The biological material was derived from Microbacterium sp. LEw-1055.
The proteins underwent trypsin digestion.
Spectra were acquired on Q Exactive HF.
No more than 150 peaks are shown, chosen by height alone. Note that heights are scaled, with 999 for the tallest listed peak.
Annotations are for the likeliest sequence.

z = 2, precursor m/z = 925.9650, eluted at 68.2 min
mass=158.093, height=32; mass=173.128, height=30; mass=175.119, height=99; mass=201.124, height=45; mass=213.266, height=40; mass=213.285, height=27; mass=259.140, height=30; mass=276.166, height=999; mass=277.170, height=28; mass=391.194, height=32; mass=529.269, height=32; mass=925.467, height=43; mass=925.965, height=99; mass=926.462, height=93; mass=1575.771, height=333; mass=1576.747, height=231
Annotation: 158.093: y1-NH3, 173.128: a2, 175.119: y1, 201.124: b2, 259.140: y2-NH3, 276.166: y2, 277.170: y2 isotope, 391.194: y3, 925.965: p++, 926.462: p++ isotope, 1575.771: b13
Best candidate: VTWGEWDLRIGFDTR (90%)
Modifications: none
Chemical formula: C85H123N23O24
Monoisotopic mass: 1849.9111 Da
Precursor mass error: +2.3 ppm
Residues the ladder does not order: V1-T2, W3-F12